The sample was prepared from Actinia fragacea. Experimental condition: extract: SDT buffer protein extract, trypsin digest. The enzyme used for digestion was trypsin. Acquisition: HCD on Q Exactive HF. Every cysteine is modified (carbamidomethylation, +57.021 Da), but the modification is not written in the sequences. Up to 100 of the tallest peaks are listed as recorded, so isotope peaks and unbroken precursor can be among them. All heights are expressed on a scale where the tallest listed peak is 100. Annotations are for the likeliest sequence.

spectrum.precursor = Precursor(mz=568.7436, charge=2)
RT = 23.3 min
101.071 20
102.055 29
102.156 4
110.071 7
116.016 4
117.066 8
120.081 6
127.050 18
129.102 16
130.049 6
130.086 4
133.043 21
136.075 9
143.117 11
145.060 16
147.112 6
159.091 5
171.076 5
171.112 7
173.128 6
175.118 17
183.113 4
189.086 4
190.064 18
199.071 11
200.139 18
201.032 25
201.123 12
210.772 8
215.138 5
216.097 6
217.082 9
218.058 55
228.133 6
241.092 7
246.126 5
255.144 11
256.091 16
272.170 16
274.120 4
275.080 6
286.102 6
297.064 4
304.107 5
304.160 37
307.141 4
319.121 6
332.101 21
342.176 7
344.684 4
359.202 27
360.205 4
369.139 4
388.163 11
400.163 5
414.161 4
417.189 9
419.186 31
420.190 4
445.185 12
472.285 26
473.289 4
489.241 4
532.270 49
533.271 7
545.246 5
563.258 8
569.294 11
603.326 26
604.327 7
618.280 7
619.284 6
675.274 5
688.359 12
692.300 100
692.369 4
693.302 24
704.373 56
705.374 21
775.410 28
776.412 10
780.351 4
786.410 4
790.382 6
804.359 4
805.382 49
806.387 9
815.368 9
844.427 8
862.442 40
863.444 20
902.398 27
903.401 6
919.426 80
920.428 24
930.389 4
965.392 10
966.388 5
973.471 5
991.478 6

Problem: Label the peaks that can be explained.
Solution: 304.160: y2 +RE; 419.186: y3 +D; 532.270: y4 +I; 692.300: y5 +C; 805.382: y6 +L; 919.426: y7 +N; 218.058: b2 +GC; 332.101: b3 +N; 445.185: b4 +L; 130.049: y1-H2O; 675.274: y5-NH3; 902.398: y7-NH3; 190.064: a2; 304.107: a3; 417.189: a4; 388.163: internal CNL; 545.246: internal CIDR; 102.055: imm E; 133.043: imm C(cam); 420.190: y3 M+1; 533.271: y4 M+1; 693.302: y5 M+1; 806.387: y6 M+1; 903.401: y7-NH3 M+1; 920.428: y7 M+1

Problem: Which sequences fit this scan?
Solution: GCNLCIDRE (0.99)